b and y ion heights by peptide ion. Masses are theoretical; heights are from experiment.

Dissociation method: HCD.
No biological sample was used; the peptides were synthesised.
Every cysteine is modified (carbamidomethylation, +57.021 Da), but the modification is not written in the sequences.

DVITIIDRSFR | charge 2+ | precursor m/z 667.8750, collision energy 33
175.119: 29% "y1",
215.103: 37% "b2",
322.187: 4% "y2",
328.187: 16% "b3",
397.219: 2% "y6^2",
409.219: 12% "y3",
429.234: 22% "b4",
453.761: 6% "y7^2",
504.285: 14% "y8^2",
542.318: 4% "b5",
560.827: 24% "y9^2",
565.320: 43% "y4",
610.362: 100% "y10^2",
655.403: 3% "b6",
680.347: 4% "y5",
770.429: 3% "b7",
793.432: 8% "y6",
906.516: 7% "y7",
926.531: 3% "b8",
1007.563: 9% "y8",
1013.563: 2% "b9",
1160.631: 9% "b10"

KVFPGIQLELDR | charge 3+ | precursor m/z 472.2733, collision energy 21
175.119: 6% "y1",
228.171: 3% "b2",
265.160: 2% "b5^2",
266.640: 2% "y4^2",
290.146: 12% "y2",
321.702: 10% "b6^2",
323.182: 16% "y5^2",
375.239: 23% "b3",
385.732: 18% "b7^2",
387.211: 16% "y6^2",
403.230: 35% "y3",
442.274: 7% "b8^2",
443.753: 2% "y7^2",
472.292: 47% "b4",
506.795: 3% "b9^2",
520.790: 25% "y9^2",
529.313: 78% "b5",
532.273: 72% "y4",
594.325: 4% "y10^2",
642.397: 65% "b6",
645.357: 100% "y5",
770.456: 33% "b7",
773.415: 24% "y6",
883.540: 4% "b8",
1012.583: 1% "b9"

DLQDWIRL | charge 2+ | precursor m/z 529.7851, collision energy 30
229.118: 35% "b2",
288.203: 40% "y2",
294.187: 3% "y4^2",
357.177: 8% "b3",
401.287: 26% "y3",
415.730: 6% "y6^2",
472.204: 8% "b4",
587.366: 47% "y4",
658.283: 3% "b5",
702.393: 100% "y5",
830.452: 94% "y6"